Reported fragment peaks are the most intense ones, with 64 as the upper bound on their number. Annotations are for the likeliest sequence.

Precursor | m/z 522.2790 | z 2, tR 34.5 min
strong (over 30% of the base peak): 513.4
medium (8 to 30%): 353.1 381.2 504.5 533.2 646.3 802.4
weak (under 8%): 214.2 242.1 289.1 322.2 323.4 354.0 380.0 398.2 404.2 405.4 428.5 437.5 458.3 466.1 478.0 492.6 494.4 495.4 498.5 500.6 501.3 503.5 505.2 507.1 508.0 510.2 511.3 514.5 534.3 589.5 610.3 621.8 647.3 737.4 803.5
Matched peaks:
- 404.2: y4
- 533.2: y5 +E
- 646.3: y6 +I
- 802.4: y8 +GV
- 381.2: b4-17
- 494.4: b5-17
- 513.4: parent-18(2+)
- 405.4: y4 isotope
- 495.4: b5-17 isotope
- 534.3: y5 isotope
- 647.3: y6 isotope
- 803.5: y8 isotope
Best candidate: QIGVIEDGGR, confident
Formula: C43H74N14O16
Calculated mass: 1042.5407 Da
Precursor mass error: +2.6 ppm
Matched intensity: 73%
Bond coverage: 4 of 9
Measured neutral mass: 1042.543 Da

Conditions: Sampled organism(s): Granulicella sp. Sample details: strain: 5B5; genome: CP046444; material: cells (cytosolic protein extract); time: day 4 of growth; medium: PSYL5 medium. The sample was digested using trypsin. Fragmentation: CID; instrument: LTQ Orbitrap Velos. Low-resolution MS/MS; allow 0.5 m/z on fragment masses.